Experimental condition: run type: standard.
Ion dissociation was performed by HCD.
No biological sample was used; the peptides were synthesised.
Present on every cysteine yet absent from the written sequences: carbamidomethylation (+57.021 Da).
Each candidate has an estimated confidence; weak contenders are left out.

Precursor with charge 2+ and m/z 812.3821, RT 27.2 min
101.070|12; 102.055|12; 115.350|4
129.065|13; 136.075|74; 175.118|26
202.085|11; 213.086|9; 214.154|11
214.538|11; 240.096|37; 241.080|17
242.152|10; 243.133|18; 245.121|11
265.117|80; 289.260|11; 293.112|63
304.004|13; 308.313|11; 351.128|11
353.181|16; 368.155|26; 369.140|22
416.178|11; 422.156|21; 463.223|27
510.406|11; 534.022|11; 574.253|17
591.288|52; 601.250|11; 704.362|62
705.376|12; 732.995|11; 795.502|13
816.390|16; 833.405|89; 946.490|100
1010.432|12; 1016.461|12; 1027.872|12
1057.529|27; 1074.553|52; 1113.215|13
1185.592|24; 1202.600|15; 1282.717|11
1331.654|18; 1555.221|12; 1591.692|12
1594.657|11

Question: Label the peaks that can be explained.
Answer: y1 +R = 175.118, y4 +NSS = 463.223, y5 +Q = 591.288, y6 +I = 704.362, y7 +E = 833.405, y8 +L = 946.490, y9 +Q = 1074.553, y10 +Q = 1202.600, y11 +E = 1331.654, b2 +YE = 293.112, b3 +E = 422.156, y2-NH3 = 245.121, y5-NH3 = 574.253, y7-NH3 = 816.390, y9-NH3 = 1057.529, y10-NH3 = 1185.592, b8-NH3 = 1016.461, a2 = 265.117, internal LE = 243.133, imm Q = 101.070, imm E = 102.055, imm Y = 136.075

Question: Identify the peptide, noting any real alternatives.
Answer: YEEQQLEIQNSSR
Chance of being right: 99%

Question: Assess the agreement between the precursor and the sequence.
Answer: Using the theoretical m/z of 812.3841, one obtains an error of -2.5 ppm.

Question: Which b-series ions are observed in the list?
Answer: b2 and b3.

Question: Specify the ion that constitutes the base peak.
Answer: The peak at m/z 946.490 is assigned to y8, which represents the last 8 residues (LEIQNSSR), charge 1+.